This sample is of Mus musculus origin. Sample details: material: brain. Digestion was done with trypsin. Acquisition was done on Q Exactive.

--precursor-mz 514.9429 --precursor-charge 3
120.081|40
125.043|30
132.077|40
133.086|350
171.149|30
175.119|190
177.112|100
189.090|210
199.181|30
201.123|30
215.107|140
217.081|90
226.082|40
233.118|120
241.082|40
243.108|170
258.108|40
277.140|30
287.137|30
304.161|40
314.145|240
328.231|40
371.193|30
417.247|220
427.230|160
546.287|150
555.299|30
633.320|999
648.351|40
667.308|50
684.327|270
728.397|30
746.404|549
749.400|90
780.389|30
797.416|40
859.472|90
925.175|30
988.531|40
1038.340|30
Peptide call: NQALQELISELER
Conf.: 0.99
PTMs: none
Chemical formula: C65H111N19O24
Monoisotopic mass: 1541.8049 Da
Bond coverage: 11 of 12
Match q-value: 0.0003
Source protein: E3 ubiquitin-protein ligase TRIM21 (Trim21, Q62191)
Position in protein: 226-238
Species: Mus musculus
Neutral mass: 1541.807 Da
Fragment matches:
175.119,y1
201.123,internal-IS
217.081,internal-SE
226.082,b2-NH3
243.108,b2
258.108,internal-QE
287.137,y2-NH3
304.161,y2
314.145,b3
371.193,internal-LQE
417.247,y3
427.230,b4
546.287,y4
633.320,y5
667.308,b6-NH3
684.327,b6
728.397,y6-H2O
746.404,y6
780.389,b7-NH3
797.416,b7
988.531,y8